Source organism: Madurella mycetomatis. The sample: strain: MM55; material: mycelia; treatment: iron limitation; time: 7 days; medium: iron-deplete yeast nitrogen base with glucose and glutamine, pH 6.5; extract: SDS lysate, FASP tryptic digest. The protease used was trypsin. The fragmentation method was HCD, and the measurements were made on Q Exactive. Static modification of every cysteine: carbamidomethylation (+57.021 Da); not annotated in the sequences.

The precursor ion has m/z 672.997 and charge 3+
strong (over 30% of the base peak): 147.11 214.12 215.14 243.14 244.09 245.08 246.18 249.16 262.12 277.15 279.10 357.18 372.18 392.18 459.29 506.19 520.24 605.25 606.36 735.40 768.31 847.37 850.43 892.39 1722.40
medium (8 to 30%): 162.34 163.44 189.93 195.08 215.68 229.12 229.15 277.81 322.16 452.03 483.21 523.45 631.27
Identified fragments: 147.11 (y1); 229.15 (y2-NH3); 246.18 (y2); 249.16 (a2); 277.15 (b2); 357.18 (internal LDQ); 372.18 (internal IEE); 392.18 (b3); 459.29 (y4); 506.19 (internal DEFN); 520.24 (b4); 606.36 (y5); 735.40 (y6); 850.43 (y7)
Suggested sequence: YLDQIEELYDEFNVVK
Certainty: 99%
Not ruled out: none in contention
Mods: none | Elemental formula: C93H137N19O31 | Calculated monoisotopic mass: 2015.9728 Da | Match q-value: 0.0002 | Organism: Madurella mycetomatis | Order taken from the database: Y1-L2, I5-Y9, N13-V14